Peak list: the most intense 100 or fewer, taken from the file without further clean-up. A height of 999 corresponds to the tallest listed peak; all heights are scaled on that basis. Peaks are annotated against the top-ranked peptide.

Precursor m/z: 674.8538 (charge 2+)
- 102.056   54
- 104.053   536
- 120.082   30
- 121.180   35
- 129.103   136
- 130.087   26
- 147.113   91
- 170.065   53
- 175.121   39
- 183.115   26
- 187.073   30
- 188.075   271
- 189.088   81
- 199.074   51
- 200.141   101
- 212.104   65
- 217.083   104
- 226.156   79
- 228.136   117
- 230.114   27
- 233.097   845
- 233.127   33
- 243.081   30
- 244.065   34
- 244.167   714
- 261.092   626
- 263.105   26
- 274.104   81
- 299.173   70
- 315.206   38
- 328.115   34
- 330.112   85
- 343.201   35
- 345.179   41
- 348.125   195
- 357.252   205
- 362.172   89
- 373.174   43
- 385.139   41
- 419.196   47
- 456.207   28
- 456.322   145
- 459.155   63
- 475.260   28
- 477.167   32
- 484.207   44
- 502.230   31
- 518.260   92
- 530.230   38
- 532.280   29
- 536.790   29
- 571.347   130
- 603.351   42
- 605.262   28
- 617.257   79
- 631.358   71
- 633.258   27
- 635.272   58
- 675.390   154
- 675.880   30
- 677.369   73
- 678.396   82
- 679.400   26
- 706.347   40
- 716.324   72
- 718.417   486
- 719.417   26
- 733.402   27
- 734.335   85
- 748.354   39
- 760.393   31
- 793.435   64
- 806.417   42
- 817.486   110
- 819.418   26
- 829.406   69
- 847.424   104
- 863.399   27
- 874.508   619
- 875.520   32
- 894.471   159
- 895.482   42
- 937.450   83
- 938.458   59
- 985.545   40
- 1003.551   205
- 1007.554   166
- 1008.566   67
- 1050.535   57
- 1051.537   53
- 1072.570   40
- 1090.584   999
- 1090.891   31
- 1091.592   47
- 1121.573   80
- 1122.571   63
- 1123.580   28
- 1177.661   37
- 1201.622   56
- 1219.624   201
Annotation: {"102.056": "Imm-E", "104.053": "Imm-M", "175.121": "y1+", "200.141": "a2+", "228.136": "b2+", "299.173": "b3+", "677.369": "y5+", "806.417": "y6+", "937.450": "y7+", "938.458": "y7+ M+1", "1050.535": "y8+", "1051.537": "y8+ M+1", "1121.573": "y9+", "1122.571": "y9+ M+1", "1123.580": "y9+ M+2"}
Top hit: NLALMEPYLER
Probability: 90%
Other candidates: nothing close
Molecular formula: C60H97N15O18S | Calculated mass: 1347.6857 Da | Precursor mass error: +5.5 ppm | Matched intensity: 13% | Backbone bonds with an ion: 6 of 10 | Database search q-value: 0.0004 | Protein: 4Fe-4S ferredoxin, iron-sulphur binding, conserved site (DEACI_1303, A0A8S0X498) | Taxon: Acididesulfobacillus acetoxydans | Precursor neutral mass: 1347.693 Da
Looks chimeric with: MESEGVFDVLPK [z=2] - y1+ 147.113, y2+ 244.167, b2+ 261.092, b3+ 348.125, y3+ 357.252, y4+ 456.322, b4+ 477.167, y5+ 571.347, b6+ 633.258, y6+ 718.417, y7+ 817.486, y8+ 874.508, y9+ 1003.551, y10+ 1090.584, y11+ 1219.624

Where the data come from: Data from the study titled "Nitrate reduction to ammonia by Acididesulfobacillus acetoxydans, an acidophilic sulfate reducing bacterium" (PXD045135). In terms of species, the sample is from Acididesulfobacillus acetoxydans. Experimental condition: strain: DSM 29876; material: cells; medium: anoxic basal medium with glycerol and yeast extract; time: mid-exponential phase; treatment: nitrate as electron acceptor (20 mM nitrate). Digested with trypsin. These are HCD spectra acquired on Orbitrap Exploris 480.